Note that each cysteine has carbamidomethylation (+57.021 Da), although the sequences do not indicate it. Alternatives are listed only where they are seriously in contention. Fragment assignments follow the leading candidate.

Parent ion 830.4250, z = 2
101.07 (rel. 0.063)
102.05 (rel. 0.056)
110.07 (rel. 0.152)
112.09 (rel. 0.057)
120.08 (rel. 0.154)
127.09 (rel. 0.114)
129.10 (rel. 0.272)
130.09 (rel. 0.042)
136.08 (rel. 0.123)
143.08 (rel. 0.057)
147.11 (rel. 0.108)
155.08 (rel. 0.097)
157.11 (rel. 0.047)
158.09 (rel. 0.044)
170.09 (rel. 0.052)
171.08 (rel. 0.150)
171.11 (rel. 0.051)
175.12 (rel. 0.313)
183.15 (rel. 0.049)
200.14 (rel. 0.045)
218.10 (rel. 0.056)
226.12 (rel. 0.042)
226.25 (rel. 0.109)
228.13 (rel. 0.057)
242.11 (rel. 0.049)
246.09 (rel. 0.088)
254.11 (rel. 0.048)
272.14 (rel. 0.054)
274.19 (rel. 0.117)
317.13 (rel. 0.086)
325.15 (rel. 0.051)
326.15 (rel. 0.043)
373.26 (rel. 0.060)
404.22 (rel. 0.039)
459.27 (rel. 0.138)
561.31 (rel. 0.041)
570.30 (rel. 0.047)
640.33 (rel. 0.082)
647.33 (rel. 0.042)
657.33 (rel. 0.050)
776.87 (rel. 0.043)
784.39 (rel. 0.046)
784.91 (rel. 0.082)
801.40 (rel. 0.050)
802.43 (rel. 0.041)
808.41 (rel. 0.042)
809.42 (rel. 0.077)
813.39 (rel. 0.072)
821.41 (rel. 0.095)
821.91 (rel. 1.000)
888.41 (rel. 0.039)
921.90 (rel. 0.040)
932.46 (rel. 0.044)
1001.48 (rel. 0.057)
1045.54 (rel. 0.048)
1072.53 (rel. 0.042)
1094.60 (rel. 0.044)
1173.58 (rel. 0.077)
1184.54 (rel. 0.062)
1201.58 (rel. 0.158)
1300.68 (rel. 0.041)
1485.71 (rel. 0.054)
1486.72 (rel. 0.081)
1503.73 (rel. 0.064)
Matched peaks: 175.12: y1 +R, 459.27: y4 +VAN, 932.46: y8, 1045.54: y9 +L, 1173.58: y10 +Q, 1503.73: y13 +GCL, 888.41: b7, 1001.48: b8 +L, 1072.53: b9 +A, 1201.58: b10 +E, 1485.71: b13 +VAN, 157.11: y1-H2O, 158.09: y1-NH3, 272.14: y2-NH3, 570.30: y5-H2O, 1486.72: y13-NH3, 1184.54: b10-NH3, 821.41: prec-H2O++, 821.91: prec-NH3++, 171.11: internal-VA, 101.07: Q immonium, 102.05: E immonium, 112.09: R-NH3 immonium
Best hit: RGCLQLCLAEVANR
Posterior probability: 0.99
Elemental formula: C67H118N24O21S2; Theoretical neutral mass: 1658.8345 Da; Bonds covered: 9 of 13; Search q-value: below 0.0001; Precursor neutral mass: 1658.835 Da; Residues whose order the peaks leave open: G2-L4, V11-N13

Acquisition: Digestion was done with trypsin. MS/MS acquired on Orbitrap Exploris 480.